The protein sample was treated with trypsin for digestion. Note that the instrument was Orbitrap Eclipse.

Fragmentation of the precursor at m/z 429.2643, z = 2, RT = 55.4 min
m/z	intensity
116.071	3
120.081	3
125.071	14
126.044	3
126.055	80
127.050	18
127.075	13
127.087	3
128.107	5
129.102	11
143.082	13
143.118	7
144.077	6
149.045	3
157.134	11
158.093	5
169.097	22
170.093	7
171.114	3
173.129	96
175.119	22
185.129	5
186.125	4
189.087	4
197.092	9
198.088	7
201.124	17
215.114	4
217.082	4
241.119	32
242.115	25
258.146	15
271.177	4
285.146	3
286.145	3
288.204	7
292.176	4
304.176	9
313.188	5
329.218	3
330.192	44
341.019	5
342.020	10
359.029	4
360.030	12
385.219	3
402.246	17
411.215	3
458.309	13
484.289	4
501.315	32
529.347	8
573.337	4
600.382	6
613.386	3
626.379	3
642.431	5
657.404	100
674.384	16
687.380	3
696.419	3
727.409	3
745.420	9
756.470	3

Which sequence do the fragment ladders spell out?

Precursor: m/z 429.2643; charge: 2+; neutral mass: 856.514 Da.

The y ions, taken from the C-terminus, build up from water plus a proton (19.018):
y1 175.119: +156.101 = R
y? 402.246: +227.127 = a gap that fits A + R, or L/I + N, or Q + V (order open)
y? 501.315: +99.069 = V
y? 600.382: +99.067 = V
y? 657.404: +57.022 = G
y? 756.470: +99.066 = V
Going from the last y ion to the whole peptide (MH+): 101.05 = T

From the N-terminus, the b series, with one proton (1.007) as its origin:
b2 201.124: +200.117 = a gap that fits L/I + S, or T + V (order open)
b3 258.146: +57.022 = G

Together the steps give TVGVV{227.127}R, with each open stretch written as its mass.

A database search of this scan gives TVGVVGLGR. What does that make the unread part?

GLG weighs 227.127, for the gap of 227.127.
Its calculated mass is 856.513 Da, and the precursor gives 856.514.

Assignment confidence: 99%
Annotated peaks:
mz,ion
175.119,y1
402.246,y4
501.315,y5
600.382,y6
657.404,y7
756.470,y8
201.124,b2
258.146,b3
158.093,y1-17
215.114,y2-17
385.219,y4-17
484.289,y5-17
173.129,a2
143.118,internal GL-28
171.114,internal GL
313.188,internal GVVG